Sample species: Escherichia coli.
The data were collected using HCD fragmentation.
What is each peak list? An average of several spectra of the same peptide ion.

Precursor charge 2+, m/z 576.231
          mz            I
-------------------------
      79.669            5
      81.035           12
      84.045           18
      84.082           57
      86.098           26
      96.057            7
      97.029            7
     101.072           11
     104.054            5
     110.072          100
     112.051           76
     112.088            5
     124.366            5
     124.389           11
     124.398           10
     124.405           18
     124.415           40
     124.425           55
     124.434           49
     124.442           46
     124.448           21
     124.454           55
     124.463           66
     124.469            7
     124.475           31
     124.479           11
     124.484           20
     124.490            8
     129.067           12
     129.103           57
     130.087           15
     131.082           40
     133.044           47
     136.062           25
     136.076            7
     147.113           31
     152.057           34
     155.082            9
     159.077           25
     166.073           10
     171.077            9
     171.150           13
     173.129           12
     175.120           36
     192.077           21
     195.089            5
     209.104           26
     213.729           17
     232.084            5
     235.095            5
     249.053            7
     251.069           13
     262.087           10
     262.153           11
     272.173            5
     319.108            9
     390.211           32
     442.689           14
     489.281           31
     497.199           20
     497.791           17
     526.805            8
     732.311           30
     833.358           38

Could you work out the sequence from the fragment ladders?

The 2+ precursor at m/z 576.231 corresponds to a neutral mass of 1150.447 Da.

y series | from C-terminus | start H2O + H+ (19.018):
y1 175.120: +156.102 = R
y2 262.153: +87.033 = S
y 390.211: +128.058 = a gap that fits Q, or A + G (order open)
y 489.281: +99.070 = V
y 732.311: +243.030 = Y(+79.97)
y 833.358: +101.047 = T
Remaining mass between the last y ion and MH+: 318.10 = a stretch of undetermined residues

The b ladder begins at 1.007 (a proton) and is read from the N-terminus:
b2 159.077: +158.070 = a gap that fits A + S, or G + T (order open)
b 319.108: +160.031 = a gap that fits C + G (order open)

Partial sequence: <158.070><160.031>TY[Phospho]V<128.058>SR.

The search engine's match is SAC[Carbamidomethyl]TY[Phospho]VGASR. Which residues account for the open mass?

158.070 Da is SA, whose residues add up to 158.069.
160.031 Da is C[Carbamidomethyl], whose residues add up to 160.031.
128.058 Da is GA, whose residues add up to 128.059.
The whole peptide comes to 1150.448 Da, against 1150.447 measured.

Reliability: very high
Ions assigned: 112.09 [immonium R-NH3] | 131.08 [a2] | 133.04 [immonium C(cam)] | 136.08 [immonium Y] | 159.08 [b2] | 175.12 [y1] | 262.15 [y2] | 319.11 [b3] | 390.21 [y4] | 489.28 [y5] | 497.20 [y8^2] | 732.31 [y6] | 833.36 [y7]